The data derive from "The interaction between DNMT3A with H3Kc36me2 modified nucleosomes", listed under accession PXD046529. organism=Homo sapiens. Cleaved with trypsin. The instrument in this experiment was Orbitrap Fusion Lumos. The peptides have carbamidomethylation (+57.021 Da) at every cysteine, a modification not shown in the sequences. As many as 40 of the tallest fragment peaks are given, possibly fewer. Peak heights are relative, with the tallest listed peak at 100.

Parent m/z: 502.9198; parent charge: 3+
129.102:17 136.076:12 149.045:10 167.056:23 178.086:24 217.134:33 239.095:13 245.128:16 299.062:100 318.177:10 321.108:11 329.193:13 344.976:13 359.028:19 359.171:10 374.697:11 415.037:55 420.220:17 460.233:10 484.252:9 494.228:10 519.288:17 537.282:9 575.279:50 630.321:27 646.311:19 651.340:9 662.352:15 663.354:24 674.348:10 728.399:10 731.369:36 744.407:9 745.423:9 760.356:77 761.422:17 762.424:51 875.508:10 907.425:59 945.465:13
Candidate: (+42.01)-YDIKDVGVDNAGAK
How sure: good
PTMs: acetylation on the N-terminus | Formula: C65H103N17O24 | Error: +0.9 ppm | Source protein: Maltose/maltodextrin-binding periplasmic protein (malE, P0AEX9) | Precursor neutral mass: 1505.738 Da | Residues the ladder does not order: D5-V6, D9-K14
Marked peaks:
575.279,y6
674.348,y7
731.369,y8
945.465,y10
537.282,y11 2+
651.340,y13 2+
321.108,b2
129.102,y1-H2O
178.086,a1
136.076,imm(Y)